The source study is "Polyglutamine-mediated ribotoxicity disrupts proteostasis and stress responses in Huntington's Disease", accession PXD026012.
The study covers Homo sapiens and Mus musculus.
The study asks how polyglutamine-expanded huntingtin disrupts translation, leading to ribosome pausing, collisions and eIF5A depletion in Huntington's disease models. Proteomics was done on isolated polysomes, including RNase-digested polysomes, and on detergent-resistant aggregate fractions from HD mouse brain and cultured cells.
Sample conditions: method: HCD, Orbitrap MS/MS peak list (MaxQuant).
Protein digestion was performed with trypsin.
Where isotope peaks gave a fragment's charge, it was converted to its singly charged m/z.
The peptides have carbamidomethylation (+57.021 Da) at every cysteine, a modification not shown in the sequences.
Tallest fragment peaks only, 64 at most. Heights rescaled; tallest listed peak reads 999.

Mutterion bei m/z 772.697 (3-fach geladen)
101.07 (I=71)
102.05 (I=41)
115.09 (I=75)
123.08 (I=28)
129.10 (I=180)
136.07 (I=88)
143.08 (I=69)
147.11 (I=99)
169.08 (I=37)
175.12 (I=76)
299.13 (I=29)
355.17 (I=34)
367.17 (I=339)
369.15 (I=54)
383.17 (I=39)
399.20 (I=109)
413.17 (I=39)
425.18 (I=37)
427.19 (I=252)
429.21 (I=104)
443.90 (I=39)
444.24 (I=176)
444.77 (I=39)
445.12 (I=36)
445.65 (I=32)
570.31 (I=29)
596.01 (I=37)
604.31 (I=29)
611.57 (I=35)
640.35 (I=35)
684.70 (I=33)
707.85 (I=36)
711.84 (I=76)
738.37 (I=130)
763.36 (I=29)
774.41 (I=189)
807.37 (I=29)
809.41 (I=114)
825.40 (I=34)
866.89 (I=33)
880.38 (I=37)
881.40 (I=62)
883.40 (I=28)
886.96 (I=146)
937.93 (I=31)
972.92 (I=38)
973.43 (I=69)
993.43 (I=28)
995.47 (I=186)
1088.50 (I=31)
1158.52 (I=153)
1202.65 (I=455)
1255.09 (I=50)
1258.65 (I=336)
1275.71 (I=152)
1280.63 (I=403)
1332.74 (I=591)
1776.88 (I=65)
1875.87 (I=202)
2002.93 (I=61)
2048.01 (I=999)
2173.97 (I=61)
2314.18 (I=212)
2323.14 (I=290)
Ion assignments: y1 +R at 175.12, y6 at 738.37, y7 +A at 809.41, y9 +GE at 995.47, y14^2 at 807.37, y16^2 +NF at 937.93, y17 +Q at 2002.93, y19 +GN at 2173.97, b2 +AA at 143.08, b9 at 973.43, b11 +GQ at 1158.52, y17-17^2 at 993.43, b5-17 at 425.18, a2 at 115.09, imm. Q at 101.07, imm. E at 102.05, imm. Y at 136.07
Match: AAGNQNFRNGQYGEASALYER
Confidence in the match: good
Molecular formula: C98H146N32O34 | Monoisotopic mass: 2315.0679 Da | Explained intensity: 17% | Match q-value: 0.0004 | From protein: Mitochondrial import receptor subunit TOM34 (Tomm34, Q9CYG7) | Residues: 14-34 | Measured neutral mass: 2315.069 Da